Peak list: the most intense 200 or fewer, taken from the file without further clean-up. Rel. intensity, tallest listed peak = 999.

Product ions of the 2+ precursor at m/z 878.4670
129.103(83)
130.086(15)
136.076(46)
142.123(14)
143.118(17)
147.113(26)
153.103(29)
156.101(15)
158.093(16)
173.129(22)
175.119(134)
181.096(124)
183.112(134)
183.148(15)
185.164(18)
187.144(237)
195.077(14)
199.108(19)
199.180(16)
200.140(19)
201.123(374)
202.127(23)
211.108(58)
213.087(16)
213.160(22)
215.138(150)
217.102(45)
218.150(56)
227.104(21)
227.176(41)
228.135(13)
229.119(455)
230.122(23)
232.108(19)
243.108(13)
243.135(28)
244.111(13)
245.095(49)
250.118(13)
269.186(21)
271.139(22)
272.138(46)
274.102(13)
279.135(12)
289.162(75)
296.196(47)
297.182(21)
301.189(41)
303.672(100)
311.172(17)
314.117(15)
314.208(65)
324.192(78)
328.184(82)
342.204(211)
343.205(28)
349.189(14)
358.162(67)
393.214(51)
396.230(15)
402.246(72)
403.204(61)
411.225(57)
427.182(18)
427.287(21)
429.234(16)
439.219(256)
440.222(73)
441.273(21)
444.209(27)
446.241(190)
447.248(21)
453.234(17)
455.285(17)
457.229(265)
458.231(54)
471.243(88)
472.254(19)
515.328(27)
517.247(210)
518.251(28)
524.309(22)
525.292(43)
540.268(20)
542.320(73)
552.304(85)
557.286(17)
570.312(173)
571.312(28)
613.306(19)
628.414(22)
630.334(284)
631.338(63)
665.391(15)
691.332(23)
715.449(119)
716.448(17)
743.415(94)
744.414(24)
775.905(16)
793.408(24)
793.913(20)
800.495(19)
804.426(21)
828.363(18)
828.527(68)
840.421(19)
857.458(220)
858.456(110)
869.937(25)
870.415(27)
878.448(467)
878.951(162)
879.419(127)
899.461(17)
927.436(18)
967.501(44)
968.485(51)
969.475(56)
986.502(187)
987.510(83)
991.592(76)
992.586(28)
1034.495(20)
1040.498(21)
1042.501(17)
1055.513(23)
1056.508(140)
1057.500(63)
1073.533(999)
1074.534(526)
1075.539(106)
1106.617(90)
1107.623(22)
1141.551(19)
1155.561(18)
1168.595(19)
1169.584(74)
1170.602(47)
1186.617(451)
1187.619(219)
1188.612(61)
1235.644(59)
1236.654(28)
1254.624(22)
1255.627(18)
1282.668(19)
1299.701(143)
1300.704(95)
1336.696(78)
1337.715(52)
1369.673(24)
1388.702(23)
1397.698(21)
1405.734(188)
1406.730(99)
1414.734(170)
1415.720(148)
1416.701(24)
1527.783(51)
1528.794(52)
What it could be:
* EVLDLISENILNNNR: 99%
Monoisotopic mass: 1754.9163 Da; Bond coverage: 13 of 14; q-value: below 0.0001; Species: Streptococcus mutans; Measured neutral mass: 1754.919 Da; Order not shown by the fragments: E1-V2
Annotated peaks: 1073.533 is y9; 1074.534 is y9 M+1; 229.119 is b2; 1186.617 is y10; 201.123 is a2; 630.334 is y5; 457.229 is b4; 439.219 is b4-18; 857.458 is y7; 1187.619 is y10 M+1; 342.204 is b3; 517.247 is y4; 986.502 is y8; 570.312 is b5; 1414.734 is y12; 1299.701 is y11; 1056.508 is y9-17; 175.119 is y1; 858.456 is y7 M+1; 1075.539 is y9 M+2; 1300.704 is y11 M+1; 743.415 is y6; 552.304 is b5-18; 987.510 is y8 M+1; 328.184 is internal VLD; 1336.696 is b12-17; 324.192 is b3-18; 289.162 is y2; 1169.584 is y10-17; 440.222 is b4-18 M+1; 542.320 is a5; 314.208 is a3; 631.338 is y5 M+1; 403.204 is y3; 211.108 is b2-18; 969.475 is y8-17; 458.231 is b4 M+1; 968.485 is y8-18; 272.138 is y2-17; 227.176 is internal LI; 343.205 is b3 M+1; 571.312 is b5 M+1; 518.251 is y4 M+1; 444.209 is internal ISEN; 744.414 is y6 M+1; 230.122 is b2 M+1; 202.127 is a2 M+1; 1055.513 is y9-18; 213.160 is internal VL; 1397.698 is y12-17; 441.273 is internal VLDL; 613.306 is y5-17; 200.140 is internal NI-28; 1282.668 is y11-17; 185.164 is internal VL-28; 455.285 is internal LDLI; 429.234 is y7^2; 158.093 is y1-17; 199.180 is internal LI-28; 665.391 is b6-18; 228.135 is internal NI

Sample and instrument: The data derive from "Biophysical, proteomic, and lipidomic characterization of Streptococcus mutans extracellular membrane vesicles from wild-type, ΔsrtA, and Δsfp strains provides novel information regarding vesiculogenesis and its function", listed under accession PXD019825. Species of origin: Streptococcus mutans serotype C. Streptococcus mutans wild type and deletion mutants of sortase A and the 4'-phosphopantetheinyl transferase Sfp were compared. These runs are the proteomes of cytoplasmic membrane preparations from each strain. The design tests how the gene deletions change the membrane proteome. The sample: material: cytoplasmic membrane; medium: Terleckyj defined medium; genotype: wild type. The protease here was trypsin. The instrument in this experiment was Q Exactive HF.